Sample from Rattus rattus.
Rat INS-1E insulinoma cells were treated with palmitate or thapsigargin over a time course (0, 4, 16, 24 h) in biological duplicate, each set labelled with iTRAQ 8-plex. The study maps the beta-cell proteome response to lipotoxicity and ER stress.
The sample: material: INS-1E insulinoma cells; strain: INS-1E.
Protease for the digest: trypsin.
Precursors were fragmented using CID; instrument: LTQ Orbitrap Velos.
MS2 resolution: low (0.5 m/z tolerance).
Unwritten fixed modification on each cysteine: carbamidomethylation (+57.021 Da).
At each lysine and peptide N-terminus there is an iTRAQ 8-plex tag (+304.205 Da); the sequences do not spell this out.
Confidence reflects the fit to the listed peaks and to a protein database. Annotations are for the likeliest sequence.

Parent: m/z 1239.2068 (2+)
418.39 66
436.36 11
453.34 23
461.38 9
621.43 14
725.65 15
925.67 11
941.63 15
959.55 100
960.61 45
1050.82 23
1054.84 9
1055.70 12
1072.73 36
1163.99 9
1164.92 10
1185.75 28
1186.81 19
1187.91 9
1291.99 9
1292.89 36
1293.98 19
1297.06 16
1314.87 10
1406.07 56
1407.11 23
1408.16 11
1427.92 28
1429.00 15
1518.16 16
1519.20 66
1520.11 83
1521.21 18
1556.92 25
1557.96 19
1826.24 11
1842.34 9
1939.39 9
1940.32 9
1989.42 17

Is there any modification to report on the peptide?
No modification to report.

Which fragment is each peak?
| m/z | ion |
|---|---|
| 621.43 | y5 |
| 959.55 | y8 +PLQ |
| 1072.73 | y9 +I |
| 1185.75 | y10 +I |
| 1314.87 | y11 +E |
| 1427.92 | y12 +L |
| 1556.92 | y13 +E |
| 1989.42 | y14 +K |
| 418.39 | b1 +I |
| 1050.82 | b4 +AKE |
| 1163.99 | b5 +L |
| 1292.89 | b6 +E |
| 1406.07 | b7 +I |
| 1519.20 | b8 +I |
| 941.63 | y8-H2O |
| 461.38 | a2 |
| 1055.70 | y9-NH3 or b13-H2O^2+ |
| 960.61 | y8 M+1 |
| 1186.81 | y10 M+1 |
| 1293.98 | b6 M+1 |
| 1407.11 | b7 M+1 |
| 1429.00 | y12 M+1 |
| 1557.96 | y13 M+1 |

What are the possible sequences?
IAKELEIIPLQRDDES (prob. 99%)

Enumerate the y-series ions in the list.
y5, y8, y9, y10, y11, y12, y13 and y14.

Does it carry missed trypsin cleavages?
Missed cleavages: 2; C-terminal to K3 and R12.

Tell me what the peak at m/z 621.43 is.
m/z: 621.43 | Ion: y5 | Description: the last 5 residues (RDDES), charge 1+